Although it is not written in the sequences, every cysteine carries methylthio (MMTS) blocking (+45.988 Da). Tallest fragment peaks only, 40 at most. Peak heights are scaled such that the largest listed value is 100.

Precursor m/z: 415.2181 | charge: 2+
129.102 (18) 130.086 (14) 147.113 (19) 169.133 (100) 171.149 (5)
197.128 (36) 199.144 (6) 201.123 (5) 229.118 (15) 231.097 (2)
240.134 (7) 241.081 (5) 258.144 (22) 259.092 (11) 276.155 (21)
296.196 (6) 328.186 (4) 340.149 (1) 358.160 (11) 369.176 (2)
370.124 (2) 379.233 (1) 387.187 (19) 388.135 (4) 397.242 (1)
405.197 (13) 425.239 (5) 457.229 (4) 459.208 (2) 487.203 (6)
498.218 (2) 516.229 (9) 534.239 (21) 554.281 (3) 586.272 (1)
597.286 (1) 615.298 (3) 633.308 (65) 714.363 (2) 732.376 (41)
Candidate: PVVEEEK - 99%
Elemental formula: C36H60N8O14
Calculated monoisotopic mass: 828.4229 Da
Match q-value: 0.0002
Observed mass: 828.422 Da
Explained peaks:
147.113  y1
276.155  y2
405.197  y3
534.239  y4
633.308  y5
732.376  y6
197.128  b2
296.196  b3
425.239  b4
554.281  b5
129.102  y1-H2O
130.086  y1-NH3
258.144  y2-H2O
387.187  y3-H2O
516.229  y4-H2O
615.298  y5-H2O
714.363  y6-H2O
169.133  a2
397.242  a4
171.149  internal VV-CO
199.144  internal VV
201.123  internal VE-CO
229.118  internal VE
231.097  internal EE-CO
241.081  internal EE-H2O
259.092  internal EE
328.186  internal VVE
340.149  internal VEE-H2O
358.160  internal VEE
370.124  internal EEE-H2O
388.135  internal EEE
457.229  internal VVEE
487.203  internal VEEE

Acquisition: The sample was sourced from Marchantia polymorpha. Cleavage enzyme: trypsin. Setup: Orbitrap Exploris 480, HCD.